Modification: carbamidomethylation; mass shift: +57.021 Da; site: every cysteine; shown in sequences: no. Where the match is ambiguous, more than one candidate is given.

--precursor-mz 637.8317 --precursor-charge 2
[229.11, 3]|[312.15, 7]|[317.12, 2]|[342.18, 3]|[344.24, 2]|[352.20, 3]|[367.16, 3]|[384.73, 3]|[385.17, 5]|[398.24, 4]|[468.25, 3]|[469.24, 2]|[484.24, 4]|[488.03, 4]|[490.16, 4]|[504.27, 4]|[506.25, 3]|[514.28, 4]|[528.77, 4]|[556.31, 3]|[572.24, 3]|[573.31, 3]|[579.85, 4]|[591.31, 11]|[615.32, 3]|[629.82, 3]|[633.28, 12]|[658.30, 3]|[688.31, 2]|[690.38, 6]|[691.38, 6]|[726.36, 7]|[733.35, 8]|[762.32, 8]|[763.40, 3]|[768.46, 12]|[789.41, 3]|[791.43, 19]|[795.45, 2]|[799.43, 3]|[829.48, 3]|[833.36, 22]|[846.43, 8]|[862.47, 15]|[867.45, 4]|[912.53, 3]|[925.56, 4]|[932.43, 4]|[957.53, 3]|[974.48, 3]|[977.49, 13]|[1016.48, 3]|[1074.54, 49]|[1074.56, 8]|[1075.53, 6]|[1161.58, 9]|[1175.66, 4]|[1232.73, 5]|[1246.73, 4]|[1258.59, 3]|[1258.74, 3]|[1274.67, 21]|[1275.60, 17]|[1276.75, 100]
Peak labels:
y4 504.27
y5 591.31
y6 690.38
y7 791.43
y8 862.47
y9 977.49
y10 1074.54
y11 1161.58
b5 484.24
y10-H2O^2 528.77
precursor 1274.67
int. PDAT 385.17
Assignment: LSPDATVSTEVR 0.99
Formula: C53H91N15O21
Matched intensity: 32%
Cleavages seen: 8 of 11
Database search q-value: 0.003
Order taken from the database: T9-R12

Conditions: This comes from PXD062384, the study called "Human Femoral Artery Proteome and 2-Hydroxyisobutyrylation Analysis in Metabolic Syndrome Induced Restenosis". Sample species: Homo sapiens. The peptides come from proteins digested with trypsin. For these measurements the instrument was timsTOF Pro. Where isotope peaks gave a fragment's charge, it was converted to its singly charged m/z.